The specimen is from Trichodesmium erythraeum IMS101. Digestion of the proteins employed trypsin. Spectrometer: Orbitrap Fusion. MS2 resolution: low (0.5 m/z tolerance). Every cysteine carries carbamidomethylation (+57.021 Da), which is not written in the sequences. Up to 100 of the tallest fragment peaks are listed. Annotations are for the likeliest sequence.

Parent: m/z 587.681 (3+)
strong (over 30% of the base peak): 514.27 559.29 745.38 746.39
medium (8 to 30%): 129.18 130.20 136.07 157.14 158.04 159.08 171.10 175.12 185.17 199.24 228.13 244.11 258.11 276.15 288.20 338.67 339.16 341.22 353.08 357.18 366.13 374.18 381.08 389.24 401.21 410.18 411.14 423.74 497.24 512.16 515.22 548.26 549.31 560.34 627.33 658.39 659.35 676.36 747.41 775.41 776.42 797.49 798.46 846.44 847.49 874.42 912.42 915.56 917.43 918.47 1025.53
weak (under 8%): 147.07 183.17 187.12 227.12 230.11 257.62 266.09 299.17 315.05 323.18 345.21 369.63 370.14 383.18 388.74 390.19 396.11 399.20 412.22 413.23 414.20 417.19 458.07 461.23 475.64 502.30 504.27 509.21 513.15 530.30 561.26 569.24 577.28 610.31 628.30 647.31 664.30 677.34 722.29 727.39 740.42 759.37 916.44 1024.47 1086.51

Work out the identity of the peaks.
147.07 y1; 276.15 y2; 389.24 y3; 502.30 y4; 559.29 y5; 658.39 y6; 745.38 y7; 915.56 y9; 185.17 b2; 411.14 b4; 548.26 b5; 676.36 b6; 338.67 b6++; 775.41 b7; 846.44 b8; 423.74 b8++; 917.43 b9; 258.11 y2-H2O; 727.39 y7-H2O; 530.30 b5-H2O; 157.14 a2; 383.18 a4; 677.34 b6 isotope; 746.39 y7 isotope; 776.42 b7 isotope; 916.44 y9 isotope

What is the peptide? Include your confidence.
- SPILHQVAAVSVGLLEK [99%]

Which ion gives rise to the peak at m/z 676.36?
The peak at m/z 676.36 belongs to b6, i.e. the first 6 residues (SPILHQ), charge 1+.

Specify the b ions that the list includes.
b2, b4, b5, b6, b7, b8 and b9.

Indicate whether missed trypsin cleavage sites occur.
No.